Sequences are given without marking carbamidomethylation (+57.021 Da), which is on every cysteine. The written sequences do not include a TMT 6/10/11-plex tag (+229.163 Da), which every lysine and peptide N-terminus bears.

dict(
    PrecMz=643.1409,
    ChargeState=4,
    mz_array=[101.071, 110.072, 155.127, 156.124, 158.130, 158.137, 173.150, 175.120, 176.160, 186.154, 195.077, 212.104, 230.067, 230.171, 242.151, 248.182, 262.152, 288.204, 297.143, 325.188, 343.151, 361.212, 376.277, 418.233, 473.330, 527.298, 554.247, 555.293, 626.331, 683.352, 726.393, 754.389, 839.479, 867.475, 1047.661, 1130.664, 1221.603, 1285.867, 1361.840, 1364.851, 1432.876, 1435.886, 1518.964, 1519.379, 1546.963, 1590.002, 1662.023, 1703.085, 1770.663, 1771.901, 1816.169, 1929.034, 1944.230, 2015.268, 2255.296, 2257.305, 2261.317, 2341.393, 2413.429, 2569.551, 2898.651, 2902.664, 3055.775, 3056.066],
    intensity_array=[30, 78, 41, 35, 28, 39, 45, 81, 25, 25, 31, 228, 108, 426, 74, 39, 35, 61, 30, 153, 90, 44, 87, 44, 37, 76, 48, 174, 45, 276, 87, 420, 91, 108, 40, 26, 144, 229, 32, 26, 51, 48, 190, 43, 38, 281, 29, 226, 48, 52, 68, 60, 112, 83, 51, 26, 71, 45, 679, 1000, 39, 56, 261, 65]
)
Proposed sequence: MGHAGAIIAGGKGGAKEK [0.99]
Mods: only the fixed ones
Theoretical neutral mass: 2568.5345 Da
Bonds covered: 11 of 17
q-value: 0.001
From protein: Succinate--CoA ligase [ADP/GDP-forming] subunit alpha, mitochondrial (SUCLG1, P53597)
Position in protein: 297-314
Species: Homo sapiens
Interpreted peaks: immonium H = 110.072, tag ion = 230.171, internal-GAI = 242.151, b1 = 361.212, y1 = 376.277, b2 = 418.233, a3 = 527.298, b3 = 555.293, b4 = 626.331, b5 = 683.352, a6 = 726.393, b6 = 754.389, a7 = 839.479, b7 = 867.475, y6 = 1047.661, y9 = 1518.964, y10 = 1590.002, y11 = 1703.085, y12 = 1816.169, y14 = 1944.230, y15 = 2015.268, p = 2569.551

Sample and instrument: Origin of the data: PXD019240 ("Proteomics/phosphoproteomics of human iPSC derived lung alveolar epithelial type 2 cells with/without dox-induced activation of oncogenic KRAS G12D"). Taxon: Homo sapiens. Experimental condition: strain: iPSC line with NKX2-1 GFP and SFTPC tdTomato reporters; material: iPSC-derived alveolar epithelial type 2 cells; genotype: doxycycline-inducible KRAS G12D in AAVS1; extract: whole proteome; tmt mix: doxycycline vs vehicle. The enzyme used for digestion was trypsin. Acquisition instrument: Q Exactive HF-X. The peak lists were processed by MaxQuant, which moves fragments of known charge to their 1+ m/z.